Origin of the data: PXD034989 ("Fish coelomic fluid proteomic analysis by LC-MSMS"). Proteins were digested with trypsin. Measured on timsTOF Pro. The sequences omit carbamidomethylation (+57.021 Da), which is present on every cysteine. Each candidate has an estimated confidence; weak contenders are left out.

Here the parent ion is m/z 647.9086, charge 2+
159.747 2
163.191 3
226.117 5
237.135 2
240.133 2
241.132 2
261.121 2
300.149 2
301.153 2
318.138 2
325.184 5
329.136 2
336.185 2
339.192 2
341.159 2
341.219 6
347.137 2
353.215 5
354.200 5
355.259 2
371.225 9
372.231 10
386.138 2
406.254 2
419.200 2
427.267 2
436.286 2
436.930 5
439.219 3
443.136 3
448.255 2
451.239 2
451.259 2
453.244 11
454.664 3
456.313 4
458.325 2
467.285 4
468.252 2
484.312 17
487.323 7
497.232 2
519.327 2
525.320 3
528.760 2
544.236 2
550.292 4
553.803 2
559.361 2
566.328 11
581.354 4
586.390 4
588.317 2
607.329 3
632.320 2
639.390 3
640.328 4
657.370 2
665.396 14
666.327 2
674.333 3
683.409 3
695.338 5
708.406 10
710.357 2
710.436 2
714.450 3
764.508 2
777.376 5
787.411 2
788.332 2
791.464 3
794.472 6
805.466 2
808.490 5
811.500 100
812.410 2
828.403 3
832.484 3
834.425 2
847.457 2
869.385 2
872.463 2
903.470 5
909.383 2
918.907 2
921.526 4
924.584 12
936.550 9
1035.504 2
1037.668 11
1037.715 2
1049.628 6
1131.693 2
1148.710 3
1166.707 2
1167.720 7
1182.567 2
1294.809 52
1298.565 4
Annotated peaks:
| m/z | ion |
|---|---|
| 226.12 | int. PQ |
| 240.13 | b2-H2O |
| 325.18 | int. PQV |
| 341.22 | int. VQL |
| 353.22 | b3-H2O |
| 354.20 | b3-NH3 |
| 371.23 | b3 |
| 406.25 | y7^2+ |
| 453.24 | int. PQVQ |
| 456.31 | a4 |
| 467.29 | b4-NH3 |
| 484.31 | b4 |
| 487.32 | y4 |
| 525.32 | b9^2+ |
| 566.33 | int. PQVQL |
| 586.39 | y5 |
| 639.39 | prec-NH3^2+ |
| 665.40 | int. PQVQLV |
| 714.45 | y6 |
| 791.46 | b7-NH3 |
| 794.47 | y7-NH3 |
| 808.49 | b7 |
| 811.50 | y7 |
| 924.58 | y8 |
| 936.55 | b8 |
| 1037.67 | y9 |
| 1049.63 | b9 |
| 1148.71 | b10 |
| 1166.71 | y10 |
| 1294.81 | prec |
Top candidate: KELLPQVQLVK
Reliability: very high
PTMs: none
Theoretical neutral mass: 1293.8020 Da
Share of listed intensity explained: 63%
Order not fixed by the main ion series: none